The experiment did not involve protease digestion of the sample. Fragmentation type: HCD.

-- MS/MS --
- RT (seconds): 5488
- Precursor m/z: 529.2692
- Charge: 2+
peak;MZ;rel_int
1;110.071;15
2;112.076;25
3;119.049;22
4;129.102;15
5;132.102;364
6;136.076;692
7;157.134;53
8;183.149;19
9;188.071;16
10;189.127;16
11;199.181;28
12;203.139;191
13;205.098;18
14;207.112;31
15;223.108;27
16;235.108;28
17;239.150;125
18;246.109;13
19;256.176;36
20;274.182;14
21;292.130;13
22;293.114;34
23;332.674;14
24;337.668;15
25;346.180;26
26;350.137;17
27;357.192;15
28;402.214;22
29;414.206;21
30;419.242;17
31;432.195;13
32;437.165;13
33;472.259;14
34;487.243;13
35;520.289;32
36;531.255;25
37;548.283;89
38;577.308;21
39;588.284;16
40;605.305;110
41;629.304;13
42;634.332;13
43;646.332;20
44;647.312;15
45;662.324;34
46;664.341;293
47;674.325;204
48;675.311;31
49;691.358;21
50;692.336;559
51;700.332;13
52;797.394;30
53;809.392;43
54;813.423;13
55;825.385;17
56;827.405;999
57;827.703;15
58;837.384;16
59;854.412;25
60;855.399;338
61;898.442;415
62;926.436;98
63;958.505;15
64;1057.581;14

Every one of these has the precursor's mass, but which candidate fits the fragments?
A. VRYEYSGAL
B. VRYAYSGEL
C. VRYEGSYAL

VRYEGSYAL, labeled C.

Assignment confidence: confident
Peak identities:
m/z 132.10: y(1)
m/z 136.08: Imm-Y
m/z 203.14: y(2)
m/z 207.11: YA-CO internal
m/z 235.11: YA internal
m/z 239.15: b(2)-NH3
m/z 256.18: b(2)
m/z 293.11: YE internal
m/z 337.67: b(6)-H2O^2
m/z 350.14: YEG internal
m/z 402.21: b(3)-NH3
m/z 419.24: b(3)
m/z 437.17: YEGS internal
m/z 520.29: a(4)
m/z 531.26: b(4)-NH3
m/z 548.28: b(4)
m/z 577.31: a(5)
m/z 588.28: b(5)-NH3
m/z 605.31: b(5)
m/z 664.34: a(6)
m/z 674.33: b(6)-H2O
m/z 675.31: b(6)-NH3
m/z 692.34: b(6)
m/z 827.41: a(7)
m/z 837.38: b(7)-H2O
m/z 855.40: b(7)
m/z 898.44: a(8)
m/z 926.44: b(8)